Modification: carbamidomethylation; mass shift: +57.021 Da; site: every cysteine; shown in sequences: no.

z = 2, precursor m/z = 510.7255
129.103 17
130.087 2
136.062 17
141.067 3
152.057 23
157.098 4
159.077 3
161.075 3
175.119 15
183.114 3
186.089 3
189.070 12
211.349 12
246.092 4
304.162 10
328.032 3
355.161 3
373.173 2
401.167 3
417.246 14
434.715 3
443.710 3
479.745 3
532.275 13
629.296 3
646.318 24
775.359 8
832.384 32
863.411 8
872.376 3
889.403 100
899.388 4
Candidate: MGGENDIER 99%
Elemental formula: C39H65N13O17S
Monoisotopic mass: 1019.4342 Da
Precursor mass error: +2.2 ppm
Backbone bonds with an ion: 8 of 8
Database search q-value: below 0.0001
From protein: Dipeptide epimerase (BruAb1_1023, Q57DB1)
Residues: 150-158
Measured neutral mass: 1019.436 Da
Marked peaks:
161.075  a2
175.119  y1
189.070  b2
246.092  b3
304.162  y2
417.246  y3
532.275  y4
629.296  y5-NH3
646.318  y5
775.359  y6
832.384  y7
872.376  y8-NH3
889.403  y8

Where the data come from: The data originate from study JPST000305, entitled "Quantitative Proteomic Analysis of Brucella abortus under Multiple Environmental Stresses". Sample organism: Brucella abortus. Recorded for this sample: strain: 104-M; material: cells. The proteins had been digested by trypsin. Run on Q Exactive.